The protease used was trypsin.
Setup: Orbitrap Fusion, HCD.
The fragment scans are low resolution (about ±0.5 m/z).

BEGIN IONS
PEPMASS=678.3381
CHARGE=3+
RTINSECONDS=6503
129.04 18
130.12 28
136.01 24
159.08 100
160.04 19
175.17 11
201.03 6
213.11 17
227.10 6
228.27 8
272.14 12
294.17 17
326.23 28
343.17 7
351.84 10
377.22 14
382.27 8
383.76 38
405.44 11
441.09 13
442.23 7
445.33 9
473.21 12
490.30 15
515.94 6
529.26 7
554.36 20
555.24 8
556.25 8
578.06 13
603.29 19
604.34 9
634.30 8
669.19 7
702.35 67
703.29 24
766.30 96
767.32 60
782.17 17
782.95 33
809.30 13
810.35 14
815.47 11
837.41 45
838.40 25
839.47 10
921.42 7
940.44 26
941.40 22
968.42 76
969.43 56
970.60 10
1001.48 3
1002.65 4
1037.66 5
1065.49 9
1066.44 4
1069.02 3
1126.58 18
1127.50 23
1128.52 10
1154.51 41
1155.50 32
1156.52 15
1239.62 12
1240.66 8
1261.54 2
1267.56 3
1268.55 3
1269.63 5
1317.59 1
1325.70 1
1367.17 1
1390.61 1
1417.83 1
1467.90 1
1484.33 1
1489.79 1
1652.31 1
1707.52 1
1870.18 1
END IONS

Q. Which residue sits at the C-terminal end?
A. K (lysine).

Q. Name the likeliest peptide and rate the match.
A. ARDLFYAMWIPDLFM[+15.9949]K (confidence 0.98)

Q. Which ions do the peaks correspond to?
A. y2 = 294.17, y3 = 441.09, y4 = 554.36, y5 = 669.19, y6 = 766.30, y8 = 1065.49, b2 = 228.27, b3 = 343.17, b5 = 603.29, b7 = 837.41, b8 = 968.42, b9 = 1154.51, b9++ = 578.06, y1-H2O = 129.04, y1-NH3 = 130.12, a7 = 809.30, a8 = 940.44, a10 = 1239.62, b6++ or y6++ = 383.76, imm(Y) = 136.01, imm(W) = 159.08, y4 13C = 555.24, b5 13C = 604.34, y6 13C = 767.32, b7 13C = 838.40, b8 13C = 969.43, y8 13C = 1066.44, b9 13C = 1155.50

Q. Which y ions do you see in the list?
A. y2, y3, y4, y5, y6 and y8.

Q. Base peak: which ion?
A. The peak at m/z 159.08 comes from imm(W), that is, the immonium ion of tryptophan.